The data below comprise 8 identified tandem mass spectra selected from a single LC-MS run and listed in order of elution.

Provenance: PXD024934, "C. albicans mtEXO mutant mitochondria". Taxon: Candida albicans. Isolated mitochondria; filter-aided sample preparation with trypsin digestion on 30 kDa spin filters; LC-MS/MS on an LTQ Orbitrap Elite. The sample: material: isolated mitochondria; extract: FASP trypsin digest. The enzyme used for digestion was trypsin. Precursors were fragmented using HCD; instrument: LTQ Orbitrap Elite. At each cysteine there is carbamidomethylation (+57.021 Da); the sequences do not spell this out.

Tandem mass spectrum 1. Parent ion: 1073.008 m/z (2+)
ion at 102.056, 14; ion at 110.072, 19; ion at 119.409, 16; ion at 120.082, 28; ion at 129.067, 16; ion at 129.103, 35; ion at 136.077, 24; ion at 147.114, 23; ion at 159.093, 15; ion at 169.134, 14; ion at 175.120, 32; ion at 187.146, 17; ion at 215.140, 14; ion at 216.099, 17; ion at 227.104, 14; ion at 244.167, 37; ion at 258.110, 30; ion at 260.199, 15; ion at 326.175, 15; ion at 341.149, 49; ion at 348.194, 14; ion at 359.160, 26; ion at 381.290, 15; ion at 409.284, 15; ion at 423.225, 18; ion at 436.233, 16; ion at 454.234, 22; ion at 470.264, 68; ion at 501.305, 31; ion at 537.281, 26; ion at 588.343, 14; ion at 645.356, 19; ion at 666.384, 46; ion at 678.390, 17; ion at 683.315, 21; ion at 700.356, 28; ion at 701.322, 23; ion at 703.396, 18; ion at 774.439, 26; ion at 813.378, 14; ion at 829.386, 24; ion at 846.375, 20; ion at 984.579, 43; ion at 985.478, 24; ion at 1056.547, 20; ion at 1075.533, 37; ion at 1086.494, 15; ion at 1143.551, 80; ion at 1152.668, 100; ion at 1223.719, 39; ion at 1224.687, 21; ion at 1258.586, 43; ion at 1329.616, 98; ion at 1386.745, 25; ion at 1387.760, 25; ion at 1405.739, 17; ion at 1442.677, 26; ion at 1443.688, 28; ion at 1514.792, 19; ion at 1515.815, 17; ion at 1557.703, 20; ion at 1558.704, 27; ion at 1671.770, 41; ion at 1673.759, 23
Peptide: AGETINDIADGTGVEYTFNR picked at isotope +2
Confidence: very strong, 99%
Mods: none
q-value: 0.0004
Protein: K Homology domain-containing protein (CAALFM_C111860WA, A0A1D8PF90)
Fragment assignments: 102.056 imm(E), 120.082 imm(F), 129.067 b2+, 136.077 imm(Y), 175.120 y1+, 216.099 int(GTG), 258.110 b3+, 341.149 b4-H2O+, 359.160 b4+, 436.233 y3+, 454.234 b5-H2O+, 537.281 y4+, 683.315 y5-NH3+, 701.322 b7+, 829.386 y6+, 985.478 y8+, 1143.551 y10+, 1258.586 y11+, 1329.616 y12+, 1671.770 y15+

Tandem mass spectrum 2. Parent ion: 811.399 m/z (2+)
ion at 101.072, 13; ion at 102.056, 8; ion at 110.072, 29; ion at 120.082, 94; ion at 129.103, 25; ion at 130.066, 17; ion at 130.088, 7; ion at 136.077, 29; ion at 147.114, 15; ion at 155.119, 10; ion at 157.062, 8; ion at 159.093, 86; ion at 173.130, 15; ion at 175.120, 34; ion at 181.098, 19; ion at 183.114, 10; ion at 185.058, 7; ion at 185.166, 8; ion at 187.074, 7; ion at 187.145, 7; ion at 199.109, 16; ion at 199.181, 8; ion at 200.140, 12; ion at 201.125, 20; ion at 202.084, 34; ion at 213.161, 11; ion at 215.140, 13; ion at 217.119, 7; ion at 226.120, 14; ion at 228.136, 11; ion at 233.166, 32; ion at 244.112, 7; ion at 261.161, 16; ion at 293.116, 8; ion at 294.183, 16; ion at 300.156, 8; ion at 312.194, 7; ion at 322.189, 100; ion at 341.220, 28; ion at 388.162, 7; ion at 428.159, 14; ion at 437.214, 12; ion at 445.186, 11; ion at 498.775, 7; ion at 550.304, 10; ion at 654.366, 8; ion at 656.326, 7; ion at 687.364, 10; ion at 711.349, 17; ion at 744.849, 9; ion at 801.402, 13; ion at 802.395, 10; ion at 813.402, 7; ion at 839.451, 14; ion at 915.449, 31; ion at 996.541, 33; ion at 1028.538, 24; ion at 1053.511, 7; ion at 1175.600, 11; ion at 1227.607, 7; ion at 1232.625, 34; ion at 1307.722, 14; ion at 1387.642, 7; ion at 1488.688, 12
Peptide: SNWGFINNHLDFR picked at isotope +2
Confidence: very strong, 99%
Mods: none
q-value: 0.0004
Protein: RNA methyltransferase (CAALFM_C403780CA, A0A1D8PLX3)
Fragment assignments: 110.072 imm(H), 120.082 imm(F), 159.093 imm(W), 175.120 y1+, 185.058 b2-NH3+, 200.140 int(IN-CO), 202.084 b2+, 228.136 int(IN), 233.166 int(FI-CO), 261.161 int(FI), 322.189 y2+, 388.162 b3+, 428.159 b4-NH3+, 437.214 y3+, 445.186 b4+, 550.304 y4+, 687.364 y5+, 801.402 y6+, 915.449 y7+, 1028.538 y8+, 1175.600 y9+, 1232.625 y10+

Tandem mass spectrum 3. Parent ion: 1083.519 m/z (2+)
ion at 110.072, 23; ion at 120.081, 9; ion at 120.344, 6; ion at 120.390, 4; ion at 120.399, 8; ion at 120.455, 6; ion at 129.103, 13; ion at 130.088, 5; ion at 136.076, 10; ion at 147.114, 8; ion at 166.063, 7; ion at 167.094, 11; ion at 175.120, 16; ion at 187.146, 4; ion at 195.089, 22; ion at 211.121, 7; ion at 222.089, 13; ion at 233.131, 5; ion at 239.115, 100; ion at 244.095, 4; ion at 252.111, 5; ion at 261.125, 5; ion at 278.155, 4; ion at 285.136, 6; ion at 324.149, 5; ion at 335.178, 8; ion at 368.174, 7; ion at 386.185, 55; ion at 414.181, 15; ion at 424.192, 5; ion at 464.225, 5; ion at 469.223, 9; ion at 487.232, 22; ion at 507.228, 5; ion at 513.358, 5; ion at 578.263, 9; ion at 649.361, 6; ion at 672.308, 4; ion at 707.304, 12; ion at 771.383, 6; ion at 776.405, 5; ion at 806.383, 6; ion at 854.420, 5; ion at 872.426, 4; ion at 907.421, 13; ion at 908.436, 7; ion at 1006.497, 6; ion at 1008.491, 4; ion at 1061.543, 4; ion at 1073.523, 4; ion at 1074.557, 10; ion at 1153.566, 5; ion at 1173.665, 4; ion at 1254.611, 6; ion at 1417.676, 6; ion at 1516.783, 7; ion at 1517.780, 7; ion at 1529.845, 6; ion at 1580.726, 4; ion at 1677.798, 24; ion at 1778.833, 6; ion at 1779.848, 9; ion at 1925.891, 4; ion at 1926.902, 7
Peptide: THFTPYYTFVTVENEGMK picked at isotope +2
Confidence: very strong, 99%
Mods: none
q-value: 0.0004
Protein: Uncharacterized protein (CAALFM_CR09070CA, A0A1D8PTV5)
Fragment assignments: 110.072 imm(H), 120.081 imm(F), 129.103 y1-H2O+, 130.088 y1-NH3+, 136.076 imm(Y), 147.114 y1+, 211.121 a2+, 239.115 b2+, 244.095 int(EN), 261.125 y2-NH3+, 278.155 y2+, 285.136 int(HF), 335.178 y3+, 368.174 b3-H2O+, 386.185 b3+, 424.192 int(PYY), 464.225 y4+, 469.223 b4-H2O+, 487.232 b4+, 578.263 y5+, 672.308 int(PYYTF), 707.304 y6+, 806.383 y7+, 907.421 y8+, 1006.497 y9+, 1073.523 p-H2O++, 1153.566 y10+, 1254.611 y11+, 1417.676 y12+, 1580.726 y13+, 1677.798 y14+, 1778.833 y15+, 1779.848 y15+ iso1, 1925.891 y16+, 1926.902 y16+ iso1

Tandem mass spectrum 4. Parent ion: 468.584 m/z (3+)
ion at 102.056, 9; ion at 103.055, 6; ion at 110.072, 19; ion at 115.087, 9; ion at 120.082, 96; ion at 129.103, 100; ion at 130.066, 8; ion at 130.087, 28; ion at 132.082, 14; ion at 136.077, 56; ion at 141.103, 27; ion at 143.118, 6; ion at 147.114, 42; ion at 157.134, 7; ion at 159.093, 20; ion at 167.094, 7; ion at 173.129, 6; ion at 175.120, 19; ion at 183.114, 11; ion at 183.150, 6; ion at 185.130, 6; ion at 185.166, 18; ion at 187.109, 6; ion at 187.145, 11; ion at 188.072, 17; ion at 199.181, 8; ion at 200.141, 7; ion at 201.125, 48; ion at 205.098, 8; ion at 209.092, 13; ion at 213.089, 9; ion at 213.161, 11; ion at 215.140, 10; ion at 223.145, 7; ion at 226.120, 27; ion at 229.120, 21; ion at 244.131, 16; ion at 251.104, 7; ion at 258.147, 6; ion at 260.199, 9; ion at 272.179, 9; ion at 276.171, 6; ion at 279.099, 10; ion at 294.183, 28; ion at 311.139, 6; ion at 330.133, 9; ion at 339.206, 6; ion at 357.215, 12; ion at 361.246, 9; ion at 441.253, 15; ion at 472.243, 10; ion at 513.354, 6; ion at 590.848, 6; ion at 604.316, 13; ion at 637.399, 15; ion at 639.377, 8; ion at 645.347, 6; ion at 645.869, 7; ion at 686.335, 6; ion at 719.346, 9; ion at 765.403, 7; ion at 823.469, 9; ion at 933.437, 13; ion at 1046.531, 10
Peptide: IDKIDVDYFFK picked at isotope +1
Confidence: very strong, 99%
Mods: none
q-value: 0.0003
Protein: RING-type E3 ubiquitin transferase (CAALFM_C304970CA, Q5AND8)
Fragment assignments: 120.082 imm(F), 129.103 y1-H2O+, 130.087 y1-NH3+, 136.077 imm(Y), 147.114 y1+, 201.125 a2+, 229.120 b2+, 276.171 y2-H2O+, 294.183 y2+, 330.133 int(DVD), 339.206 b3-H2O+, 357.215 b3+, 441.253 y3+, 472.243 int(DKID), 604.316 y4+, 719.346 y5+, 933.437 y7+, 1046.531 y8+

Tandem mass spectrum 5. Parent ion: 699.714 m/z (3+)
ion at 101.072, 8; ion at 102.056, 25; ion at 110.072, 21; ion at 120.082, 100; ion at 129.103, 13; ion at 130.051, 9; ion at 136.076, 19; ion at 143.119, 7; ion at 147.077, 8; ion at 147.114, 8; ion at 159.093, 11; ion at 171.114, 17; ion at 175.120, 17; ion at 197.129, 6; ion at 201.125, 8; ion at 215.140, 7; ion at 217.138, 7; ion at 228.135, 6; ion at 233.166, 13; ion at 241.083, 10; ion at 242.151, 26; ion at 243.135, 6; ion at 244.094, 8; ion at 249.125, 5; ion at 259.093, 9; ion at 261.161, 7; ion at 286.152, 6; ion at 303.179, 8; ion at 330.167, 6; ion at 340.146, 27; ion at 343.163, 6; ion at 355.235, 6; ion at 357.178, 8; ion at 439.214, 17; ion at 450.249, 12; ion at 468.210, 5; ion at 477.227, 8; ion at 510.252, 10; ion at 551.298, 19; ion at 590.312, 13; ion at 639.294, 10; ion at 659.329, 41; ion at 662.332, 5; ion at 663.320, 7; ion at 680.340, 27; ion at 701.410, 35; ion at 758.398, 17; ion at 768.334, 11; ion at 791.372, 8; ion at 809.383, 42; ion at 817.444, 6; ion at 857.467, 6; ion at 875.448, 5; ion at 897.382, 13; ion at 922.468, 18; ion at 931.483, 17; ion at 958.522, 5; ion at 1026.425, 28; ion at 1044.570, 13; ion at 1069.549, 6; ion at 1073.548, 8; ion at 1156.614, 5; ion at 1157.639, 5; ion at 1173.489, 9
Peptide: QDLQLVVAGVDTVVPYSHR picked at isotope +1
Confidence: strong, 90%
Mods: none
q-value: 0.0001
Protein: FIST domain-containing protein (CAALFM_C501190WA, A0A1D8PN37)
Fragment assignments: 101.072 a1+, 110.072 imm(H), 136.076 imm(Y), 175.120 y1+, 228.135 int(VAG), 244.094 b2+, 330.167 y5++, 343.163 int(AGVD), 355.235 int(LQL), 357.178 b3+, 468.210 b4-NH3+, 659.329 y5+, 758.398 y6+, 857.467 y7+, 958.522 y8+, 1073.548 y9+

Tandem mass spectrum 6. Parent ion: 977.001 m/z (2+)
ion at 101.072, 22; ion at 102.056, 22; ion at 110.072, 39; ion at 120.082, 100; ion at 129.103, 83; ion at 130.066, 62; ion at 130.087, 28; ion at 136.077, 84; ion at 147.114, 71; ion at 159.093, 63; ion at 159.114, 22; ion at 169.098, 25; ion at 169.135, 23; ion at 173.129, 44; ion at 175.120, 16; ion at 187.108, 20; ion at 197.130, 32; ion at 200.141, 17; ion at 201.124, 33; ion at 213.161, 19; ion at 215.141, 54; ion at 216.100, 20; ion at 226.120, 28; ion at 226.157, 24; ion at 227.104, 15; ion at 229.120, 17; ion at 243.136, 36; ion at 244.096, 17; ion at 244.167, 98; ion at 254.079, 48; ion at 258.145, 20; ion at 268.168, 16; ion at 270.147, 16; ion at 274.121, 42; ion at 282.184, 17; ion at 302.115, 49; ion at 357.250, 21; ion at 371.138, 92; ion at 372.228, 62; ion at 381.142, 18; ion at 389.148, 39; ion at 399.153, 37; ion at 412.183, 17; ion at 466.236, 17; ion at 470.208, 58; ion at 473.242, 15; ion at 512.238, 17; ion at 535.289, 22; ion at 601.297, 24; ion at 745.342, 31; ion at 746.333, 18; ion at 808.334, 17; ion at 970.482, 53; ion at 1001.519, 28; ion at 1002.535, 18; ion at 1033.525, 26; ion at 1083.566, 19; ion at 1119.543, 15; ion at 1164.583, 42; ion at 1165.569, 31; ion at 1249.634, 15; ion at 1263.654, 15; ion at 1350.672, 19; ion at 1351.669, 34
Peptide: DWSVLSVYGTEDEIIPK picked at isotope +2
Confidence: very strong, 99%
Mods: none
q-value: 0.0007
Protein: Tyrosine specific protein phosphatases domain-containing protein (CAALFM_C500750CA, A0A1D8PN11)
Fragment assignments: 102.056 imm(E), 129.103 y1-H2O+, 130.087 y1-NH3+, 136.077 imm(Y), 147.114 y1+, 159.093 imm(W), 226.157 y2-H2O+, 244.167 y2+, 274.121 a2+, 302.115 b2+, 357.250 y3+, 371.138 b3-H2O+, 389.148 b3+, 470.208 b4-H2O+, 601.297 b5+, 1001.519 y9+, 1164.583 y10+, 1263.654 y11+

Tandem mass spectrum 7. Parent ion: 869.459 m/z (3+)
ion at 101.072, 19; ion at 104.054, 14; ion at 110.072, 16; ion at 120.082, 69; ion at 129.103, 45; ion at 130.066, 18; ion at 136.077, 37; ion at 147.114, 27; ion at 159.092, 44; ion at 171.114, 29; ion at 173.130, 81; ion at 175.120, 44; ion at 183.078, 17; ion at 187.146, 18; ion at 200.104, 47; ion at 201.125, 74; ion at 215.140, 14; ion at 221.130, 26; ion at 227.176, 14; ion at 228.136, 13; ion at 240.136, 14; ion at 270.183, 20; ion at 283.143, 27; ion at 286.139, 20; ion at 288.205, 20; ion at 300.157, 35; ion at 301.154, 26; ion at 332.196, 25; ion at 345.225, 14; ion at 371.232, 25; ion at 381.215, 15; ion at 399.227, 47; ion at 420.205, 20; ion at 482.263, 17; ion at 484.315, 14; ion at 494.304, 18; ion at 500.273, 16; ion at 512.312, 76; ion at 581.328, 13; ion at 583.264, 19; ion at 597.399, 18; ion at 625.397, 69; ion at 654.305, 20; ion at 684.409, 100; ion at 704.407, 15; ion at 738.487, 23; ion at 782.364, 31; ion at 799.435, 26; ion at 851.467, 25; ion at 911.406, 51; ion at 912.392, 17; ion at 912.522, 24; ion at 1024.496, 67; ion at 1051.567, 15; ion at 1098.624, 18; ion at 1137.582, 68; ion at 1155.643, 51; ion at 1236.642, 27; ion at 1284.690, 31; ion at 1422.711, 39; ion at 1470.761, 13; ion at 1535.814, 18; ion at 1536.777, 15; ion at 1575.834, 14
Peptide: AQTINNMEKPWLQSIFSTAINAK picked at isotope +1
Confidence: strong, 85%
Next best: another sequence or form, very weak, 15%
Mods: none
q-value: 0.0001
Protein: Medium-chain fatty acid-CoA ligase (FAA21, A0A1D8PJI7)
Fragment assignments: 101.072 imm(Q), 104.054 imm(M), 120.082 imm(F), 129.103 y1-H2O+, 147.114 y1+, 159.092 imm(W), 183.078 b2-NH3+, 200.104 b2+, 201.125 y2-NH3+, 283.143 b3-H2O+, 301.154 b3+, 332.196 y3+, 581.328 y11-H2O++, 704.407 y7+, 851.467 y8+, 1051.567 y10+, 1137.582 b20++, 1536.777 b13-H2O+, 1575.834 y14+

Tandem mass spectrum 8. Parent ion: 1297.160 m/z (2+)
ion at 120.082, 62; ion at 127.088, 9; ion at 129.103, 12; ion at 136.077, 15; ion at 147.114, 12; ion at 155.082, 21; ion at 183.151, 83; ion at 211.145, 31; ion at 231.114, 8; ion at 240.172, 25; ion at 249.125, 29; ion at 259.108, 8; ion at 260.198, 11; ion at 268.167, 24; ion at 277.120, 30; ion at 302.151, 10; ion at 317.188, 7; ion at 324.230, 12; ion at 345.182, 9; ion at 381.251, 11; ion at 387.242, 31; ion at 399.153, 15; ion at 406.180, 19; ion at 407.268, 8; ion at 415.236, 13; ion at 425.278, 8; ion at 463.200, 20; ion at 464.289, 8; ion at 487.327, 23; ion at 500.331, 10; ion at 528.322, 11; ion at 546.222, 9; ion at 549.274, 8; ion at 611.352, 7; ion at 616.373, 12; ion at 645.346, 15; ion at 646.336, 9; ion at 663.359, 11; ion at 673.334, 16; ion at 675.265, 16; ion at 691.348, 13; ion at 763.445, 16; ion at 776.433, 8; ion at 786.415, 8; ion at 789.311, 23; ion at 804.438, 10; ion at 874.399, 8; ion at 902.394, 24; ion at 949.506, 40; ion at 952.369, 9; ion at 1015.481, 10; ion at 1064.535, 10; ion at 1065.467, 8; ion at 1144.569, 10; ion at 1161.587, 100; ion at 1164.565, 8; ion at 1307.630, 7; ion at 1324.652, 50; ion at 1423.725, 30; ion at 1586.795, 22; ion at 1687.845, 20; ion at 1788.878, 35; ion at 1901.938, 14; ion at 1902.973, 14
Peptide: EFFGPILTTYVYPDGEFENIIK picked at isotope +1
Confidence: very strong, 99%
Mods: none
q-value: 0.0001
Protein: Multifunctional fusion protein (PUT2, Q5AK46)
Fragment assignments: 120.082 imm(F), 127.088 int(GP-CO), 129.103 y1-H2O+, 136.077 imm(Y), 147.114 y1+, 155.082 int(GP), 183.151 int(PI-CO), 211.145 int(PI), 249.125 a2+, 259.108 b2-H2O+, 260.198 y2+, 268.167 int(GPI), 277.120 b2+, 302.151 int(FGP), 324.230 int(PIL), 381.251 int(GPIL), 399.153 int(PDGE), 406.180 b3-H2O+, 415.236 int(FGPI), 425.278 int(PILT), 463.200 b4-H2O+, 487.327 y4+, 546.222 int(PDGEF), 616.373 y5+, 663.359 a6+, 673.334 b6-H2O+, 675.265 int(PDGEFE), 691.348 b6+, 763.445 y6+, 786.415 b7-H2O+, 804.438 b7+, 949.506 y8+, 1064.535 y9+, 1144.569 y10-NH3+, 1161.587 y10+, 1307.630 y11-NH3+, 1324.652 y11+, 1423.725 y12+, 1586.795 y13+, 1687.845 y14+, 1788.878 y15+, 1901.938 y16+